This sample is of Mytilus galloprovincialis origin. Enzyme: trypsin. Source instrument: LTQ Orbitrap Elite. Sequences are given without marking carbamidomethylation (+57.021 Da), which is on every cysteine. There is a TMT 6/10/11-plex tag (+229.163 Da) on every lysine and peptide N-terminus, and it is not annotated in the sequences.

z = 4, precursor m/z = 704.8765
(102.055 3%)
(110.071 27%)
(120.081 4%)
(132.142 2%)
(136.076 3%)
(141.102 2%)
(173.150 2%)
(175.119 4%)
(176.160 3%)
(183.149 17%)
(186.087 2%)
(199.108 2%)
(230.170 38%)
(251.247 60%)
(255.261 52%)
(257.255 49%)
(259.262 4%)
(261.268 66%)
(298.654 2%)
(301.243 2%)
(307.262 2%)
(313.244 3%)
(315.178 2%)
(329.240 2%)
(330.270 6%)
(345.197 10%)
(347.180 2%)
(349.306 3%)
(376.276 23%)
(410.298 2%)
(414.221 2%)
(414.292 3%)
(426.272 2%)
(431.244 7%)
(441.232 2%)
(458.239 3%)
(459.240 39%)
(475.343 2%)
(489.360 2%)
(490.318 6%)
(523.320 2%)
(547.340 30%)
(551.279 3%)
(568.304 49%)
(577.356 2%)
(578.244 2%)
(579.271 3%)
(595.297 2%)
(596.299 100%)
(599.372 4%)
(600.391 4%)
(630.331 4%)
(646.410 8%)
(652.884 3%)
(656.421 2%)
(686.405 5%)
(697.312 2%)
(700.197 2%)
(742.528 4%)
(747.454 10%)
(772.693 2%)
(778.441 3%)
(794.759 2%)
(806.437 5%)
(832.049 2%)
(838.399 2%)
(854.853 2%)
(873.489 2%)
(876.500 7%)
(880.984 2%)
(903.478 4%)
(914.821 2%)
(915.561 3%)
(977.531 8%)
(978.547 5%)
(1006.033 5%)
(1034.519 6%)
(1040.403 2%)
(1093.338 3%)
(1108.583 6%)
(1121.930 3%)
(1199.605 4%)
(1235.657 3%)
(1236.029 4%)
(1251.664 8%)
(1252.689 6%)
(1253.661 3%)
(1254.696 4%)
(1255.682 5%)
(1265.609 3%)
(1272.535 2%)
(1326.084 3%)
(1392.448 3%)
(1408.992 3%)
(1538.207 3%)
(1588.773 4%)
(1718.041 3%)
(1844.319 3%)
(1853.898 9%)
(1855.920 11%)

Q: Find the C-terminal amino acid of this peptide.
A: Lysine, written K.

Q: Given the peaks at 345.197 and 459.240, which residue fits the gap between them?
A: Difference 114.043, in line with asparagine (N) (residue mass 114.043).

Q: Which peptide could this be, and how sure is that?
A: DNHPIGPEFDKMTETVGNK (confidence 99%)

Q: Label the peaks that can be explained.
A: 596.299 = b3, 568.304 = a3, 459.240 = b2, 230.170 = intact tag, 547.340 = y3, 110.071 = H immonium, 376.276 = y1, 747.454 = y5, 345.197 = b1, 646.410 = y4, 431.244 = a2, 876.500 = y6, 490.318 = y2, 1108.583 = y8, 806.437 = b5, 1006.033 = y14(2+), 120.081 = F immonium, 102.055 = E immonium, 778.441 = a5, 579.271 = b3-NH3, 298.654 = b3(2+), 441.232 = b2-H2O, 347.180 = b4(2+)

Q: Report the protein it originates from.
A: Ig-like domain-containing protein (MGAL_10B063123, A0A8B6C7W9), residues 60 to 78.

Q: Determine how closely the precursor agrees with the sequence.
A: The m/z should be 704.8769 in theory, so the error is -0.5 ppm.

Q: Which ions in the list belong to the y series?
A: y1, y2, y3, y4, y5, y6, y8 and y14.